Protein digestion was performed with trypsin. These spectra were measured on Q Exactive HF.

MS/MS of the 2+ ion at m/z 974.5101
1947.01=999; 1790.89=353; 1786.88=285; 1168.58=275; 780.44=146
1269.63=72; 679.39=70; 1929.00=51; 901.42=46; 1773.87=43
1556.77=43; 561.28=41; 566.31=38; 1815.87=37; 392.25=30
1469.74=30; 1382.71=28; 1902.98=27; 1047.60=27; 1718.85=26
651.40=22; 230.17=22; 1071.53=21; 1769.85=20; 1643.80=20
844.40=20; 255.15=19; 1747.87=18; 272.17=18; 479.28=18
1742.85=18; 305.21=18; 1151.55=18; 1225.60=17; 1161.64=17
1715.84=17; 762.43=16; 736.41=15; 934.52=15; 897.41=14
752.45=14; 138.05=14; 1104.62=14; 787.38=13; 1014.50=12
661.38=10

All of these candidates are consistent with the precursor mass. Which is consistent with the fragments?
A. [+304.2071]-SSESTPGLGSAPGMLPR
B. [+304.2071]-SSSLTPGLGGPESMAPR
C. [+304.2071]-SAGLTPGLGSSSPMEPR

B.

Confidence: 0.99
Interpreted peaks: 1168.58 (y12+), 780.44 (b5+), 1269.63 (y13+), 679.39 (b4+), 901.42 (y9+), 1556.77 (y16+), 561.28 (y5+), 566.31 (b3+), 392.25 (b1+), 1469.74 (y15+), 1382.71 (y14+), 1047.60 (b8+), 651.40 (a4+), 1071.53 (y11+), 844.40 (y8+), 255.15 (y2-NH3+), 272.17 (y2+), 479.28 (b2+), 305.21 (cleaved tag), 1151.55 (y12-NH3+), 1161.64 (b10+), 762.43 (b5-H2O+), 934.52 (b7+), 752.45 (a5+), 1104.62 (b9+), 787.38 (y7+), 1014.50 (y10+), 661.38 (b4-H2O+)